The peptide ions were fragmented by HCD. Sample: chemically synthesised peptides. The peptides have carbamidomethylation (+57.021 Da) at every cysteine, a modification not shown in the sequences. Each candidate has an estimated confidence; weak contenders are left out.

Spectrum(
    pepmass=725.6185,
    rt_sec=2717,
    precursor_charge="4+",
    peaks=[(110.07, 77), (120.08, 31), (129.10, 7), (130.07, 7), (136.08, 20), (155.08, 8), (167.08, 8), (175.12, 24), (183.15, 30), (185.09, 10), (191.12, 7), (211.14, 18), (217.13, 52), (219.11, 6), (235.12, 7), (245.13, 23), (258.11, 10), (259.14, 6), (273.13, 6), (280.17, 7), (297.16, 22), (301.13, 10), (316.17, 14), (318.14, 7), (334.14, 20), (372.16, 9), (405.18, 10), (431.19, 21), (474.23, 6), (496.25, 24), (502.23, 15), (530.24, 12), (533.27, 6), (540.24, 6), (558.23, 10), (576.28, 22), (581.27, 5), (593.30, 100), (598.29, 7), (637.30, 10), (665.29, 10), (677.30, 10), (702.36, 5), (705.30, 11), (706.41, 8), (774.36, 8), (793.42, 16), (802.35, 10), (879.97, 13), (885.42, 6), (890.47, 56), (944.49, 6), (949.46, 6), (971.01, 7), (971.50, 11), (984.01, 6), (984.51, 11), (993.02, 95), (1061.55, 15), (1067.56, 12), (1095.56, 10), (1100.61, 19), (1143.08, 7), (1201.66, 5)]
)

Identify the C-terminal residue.
Arginine (R).

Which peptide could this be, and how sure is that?
LPFADAYHPESQRWTPLPSLPGYTR
Assignment confidence: 0.99
Lower-ranked matches: n/a

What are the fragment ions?
175.12 y1 +R, 496.25 y4 +GYT, 593.30 y5 +P, 297.16 y5²⁺, 793.42 y7 +SL, 890.47 y8 +P, 1100.61 y10 +PL, 1201.66 y11 +T, 879.97 y15²⁺, 944.49 y16²⁺ +E, 993.02 y17²⁺ +P, 1061.55 y18²⁺ +H, 1143.08 y19²⁺ +Y, 211.14 b2 +LP, 259.14 y2-NH3, 576.28 y5-NH3, 984.01 y17-H2O²⁺, 984.51 y17-NH3²⁺, 183.15 a2, 155.08 PG internal, 167.08 PS-H2O internal, 185.09 PS internal, 191.12 FA-CO internal, 217.13 PF-CO internal, 219.11 FA internal, 235.12 HP internal, 245.13 PF internal, 258.11 ADA internal, 273.13 YH-CO internal, 301.13 YH internal, 316.17 PFA internal, 318.14 PGY internal, 334.14 FAD internal, 372.16 AYH internal, 405.18 FADA internal, 431.19 PFAD internal, 502.23 PFADA internal, 598.29 PESQR internal, 665.29 PFADAY internal, 110.07 Imm-H, 120.08 Imm-F, 136.08 Imm-Y